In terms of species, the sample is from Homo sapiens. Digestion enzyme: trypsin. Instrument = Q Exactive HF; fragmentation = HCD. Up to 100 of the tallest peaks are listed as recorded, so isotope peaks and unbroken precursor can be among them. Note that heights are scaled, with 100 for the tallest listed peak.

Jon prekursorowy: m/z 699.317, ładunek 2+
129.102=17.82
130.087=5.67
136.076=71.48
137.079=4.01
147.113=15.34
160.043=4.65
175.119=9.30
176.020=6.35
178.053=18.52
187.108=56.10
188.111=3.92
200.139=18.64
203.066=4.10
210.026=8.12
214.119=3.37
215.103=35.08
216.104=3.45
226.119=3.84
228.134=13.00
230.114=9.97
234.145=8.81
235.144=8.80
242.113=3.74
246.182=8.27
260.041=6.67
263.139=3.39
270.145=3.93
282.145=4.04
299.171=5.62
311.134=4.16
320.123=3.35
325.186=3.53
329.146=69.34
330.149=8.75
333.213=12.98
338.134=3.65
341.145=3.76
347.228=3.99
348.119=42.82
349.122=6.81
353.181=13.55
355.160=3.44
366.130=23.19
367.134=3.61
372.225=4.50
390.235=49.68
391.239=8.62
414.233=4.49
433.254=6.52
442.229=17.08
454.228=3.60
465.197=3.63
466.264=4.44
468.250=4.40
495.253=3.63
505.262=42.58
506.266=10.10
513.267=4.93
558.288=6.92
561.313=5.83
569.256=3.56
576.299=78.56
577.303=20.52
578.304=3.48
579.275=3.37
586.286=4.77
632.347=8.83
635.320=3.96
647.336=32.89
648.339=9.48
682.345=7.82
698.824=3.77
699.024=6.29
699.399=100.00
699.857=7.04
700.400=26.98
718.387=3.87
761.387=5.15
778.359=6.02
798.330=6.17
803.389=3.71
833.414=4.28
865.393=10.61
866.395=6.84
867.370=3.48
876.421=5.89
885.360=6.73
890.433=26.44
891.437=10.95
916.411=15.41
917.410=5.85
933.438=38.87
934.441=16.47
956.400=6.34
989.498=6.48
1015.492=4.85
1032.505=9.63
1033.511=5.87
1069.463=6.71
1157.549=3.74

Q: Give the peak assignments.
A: y1-H2O = 129.10; y1-NH3 = 130.09; y1 = 147.11; a2 = 187.11; a2 13C = 188.11; int. NL-CO = 200.14; int. VN = 214.12; b2 = 215.10; b2 13C = 216.10; int. NL = 228.13; y2 = 246.18; int. NLA = 299.17; b3-H2O = 311.13; b3 = 329.15; b3 13C = 330.15; y3 = 333.21; y4-H2O = 372.23; y4 = 390.24; y4 13C = 391.24; a4 = 414.23; b4 = 442.23; b5-H2O = 495.25; y5 = 505.26; y5 13C = 506.27; b5 = 513.27; y6-H2O = 558.29; y6 = 576.30; y6 13C = 577.30; y6 13C2 = 578.30; y7 = 647.34; y7 13C = 648.34; y8 = 798.33; y9 = 885.36; y10 = 956.40

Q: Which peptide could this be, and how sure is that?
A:
* DVNLASC[+47.9847]AADGSVK (confidence 0.90)

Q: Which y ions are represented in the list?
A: y1, y2, y3, y4, y5, y6, y7, y8, y9 and y10.

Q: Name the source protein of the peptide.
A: U4/U6 small nuclear ribonucleoprotein Prp4 (PRPF4, O43172), residues 293 to 306.

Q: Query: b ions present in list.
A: b2, b3, b4 and b5.